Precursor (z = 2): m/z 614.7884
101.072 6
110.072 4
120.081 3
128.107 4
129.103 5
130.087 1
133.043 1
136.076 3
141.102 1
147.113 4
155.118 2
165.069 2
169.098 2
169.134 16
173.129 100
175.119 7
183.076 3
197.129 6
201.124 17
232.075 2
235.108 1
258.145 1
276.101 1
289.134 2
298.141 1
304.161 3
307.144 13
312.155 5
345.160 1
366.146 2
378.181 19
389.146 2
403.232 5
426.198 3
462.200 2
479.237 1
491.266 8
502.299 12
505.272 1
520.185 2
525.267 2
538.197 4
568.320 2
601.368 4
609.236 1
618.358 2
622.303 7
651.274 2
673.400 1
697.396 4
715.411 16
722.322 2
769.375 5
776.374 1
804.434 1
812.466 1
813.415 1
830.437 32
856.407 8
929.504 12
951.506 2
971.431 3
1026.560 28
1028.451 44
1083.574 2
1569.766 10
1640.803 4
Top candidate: TVGDSFMIAC(cam)K
How sure: high, 99%
Formula: C52H85N13O17S2
Precursor error: -0.4 ppm
Intensity explained: 52%
Backbone bonds with an ion: 9 of 10
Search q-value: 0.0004
Protein's organism: Trypanosoma brucei
Measured neutral mass: 1227.562 Da
Stretches of unproven order: T1-V2
Identified fragments:
120.08 → immonium F
129.10 → y1-H2O
130.09 → y1-NH3
133.04 → immonium C(cam)
147.11 → y1
173.13 → a2
201.12 → b2
232.08 → internal AC(cam)
235.11 → internal SF
258.15 → b3
289.13 → y2-H2O
307.14 → y2
345.16 → internal IAC(cam)
366.15 → internal SFM
378.18 → y3
479.24 → internal SFMI
491.27 → y4
622.30 → y5
769.38 → y6
856.41 → y7
971.43 → y8
1028.45 → y9

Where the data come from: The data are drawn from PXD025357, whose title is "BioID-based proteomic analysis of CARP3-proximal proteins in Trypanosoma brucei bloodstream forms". In terms of species, the sample is from Trypanosoma brucei. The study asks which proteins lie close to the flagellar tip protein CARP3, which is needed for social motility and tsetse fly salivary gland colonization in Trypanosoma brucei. Conditions of this sample: material: cells; time: bloodstream form. The digesting enzyme was trypsin. Source instrument: Q Exactive. Fragment m/z values are singly charged equivalents where a charge could be assigned, and as recorded otherwise.